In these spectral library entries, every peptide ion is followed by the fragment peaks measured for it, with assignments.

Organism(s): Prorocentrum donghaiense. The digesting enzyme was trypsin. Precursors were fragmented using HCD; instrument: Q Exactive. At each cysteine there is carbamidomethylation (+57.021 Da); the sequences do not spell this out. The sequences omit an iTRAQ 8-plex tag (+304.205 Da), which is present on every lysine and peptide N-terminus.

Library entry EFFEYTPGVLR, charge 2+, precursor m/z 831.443
201.183: 1000
110.071: 793
175.119: 671 [y1]
219.193: 637
136.076: 567 [Y immonium]
451.316: 427
434.251: 418 [b1]
203.183: 412
145.100: 384
305.209: 374
159.091: 368
147.108: 366
143.100: 342
1357.686: 289
141.102: 276
221.194: 264
376.246: 263
141.093: 239
163.111: 219
101.071: 212
166.101: 209
145.110: 206
418.294: 206
404.276: 199
104.053: 184
1228.635: 182 [y10]
159.104: 175
130.065: 170
259.093: 167
163.097: 167
323.219: 166
205.190: 162
155.081: 154
541.346: 143 [y5]
524.322: 138 [y5-NH3]
161.110: 135
169.097: 135
1081.558: 134 [y9]
165.117: 131
254.150: 127
805.455: 123 [y7]
102.055: 122 [E immonium]
112.087: 114 [R-NH3 immonium]
304.224: 114
158.092: 112 [y1-NH3]
193.112: 109
139.086: 109
149.116: 107
129.102: 106
160.087: 98
211.143: 89
420.233: 87
233.130: 85
157.097: 85
223.201: 84
362.228: 78
215.120: 75
174.131: 54
581.323: 53 [b2]
728.391: 52 [b3]
406.257: 52 [a1]
215.139: 52
226.119: 52
857.434: 51 [b4]
226.154: 51
644.337: 50
129.065: 50
171.114: 49
132.081: 49
169.134: 49
127.086: 48
201.123: 48
197.128: 48
1359.703: 47
186.087: 47
1020.492: 47 [b5]
859.504: 47
199.107: 46
171.076: 46
367.233: 46
468.275: 46
1098.491: 46
162.094: 45
261.099: 45
255.085: 45
761.426: 45
271.176: 45 [y5++]
183.149: 44
913.990: 43
1230.659: 43
277.118: 43
433.259: 42
1022.558: 42
934.495: 42 [y8]
1097.524: 41
914.470: 40
548.367: 40
1519.777: 40
553.325: 40 [a2]
245.126: 39
Estimated probability: 99%